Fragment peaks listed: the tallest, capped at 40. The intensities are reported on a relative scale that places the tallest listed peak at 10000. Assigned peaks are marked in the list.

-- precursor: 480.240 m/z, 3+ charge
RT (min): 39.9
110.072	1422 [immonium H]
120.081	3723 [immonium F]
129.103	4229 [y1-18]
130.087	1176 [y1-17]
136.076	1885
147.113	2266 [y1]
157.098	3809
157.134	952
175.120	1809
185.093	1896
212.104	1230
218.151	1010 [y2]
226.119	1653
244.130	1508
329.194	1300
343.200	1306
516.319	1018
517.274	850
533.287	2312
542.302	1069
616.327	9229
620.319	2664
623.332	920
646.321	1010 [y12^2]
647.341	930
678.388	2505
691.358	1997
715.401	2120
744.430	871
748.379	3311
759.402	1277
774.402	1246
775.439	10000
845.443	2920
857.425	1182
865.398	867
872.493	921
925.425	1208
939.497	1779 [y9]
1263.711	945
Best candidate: FNTHPDTGLTHAK, 90%
Elemental formula: C63H95N19O20 | Theoretical neutral mass: 1437.7001 Da | Matched intensity: 20% | Measured neutral mass: 1437.698 Da | Stretches of unproven order: N2-H4, P5-H11

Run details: Sample details: organism: Cuerna striata; material: spermatostyles (pooled from several males); extract: SDS-PAGE gel slice, in-gel tryptic digest; fraction: gel slice 2. Digestion protease: trypsin. The mass spectrometer was Orbitrap Fusion Lumos.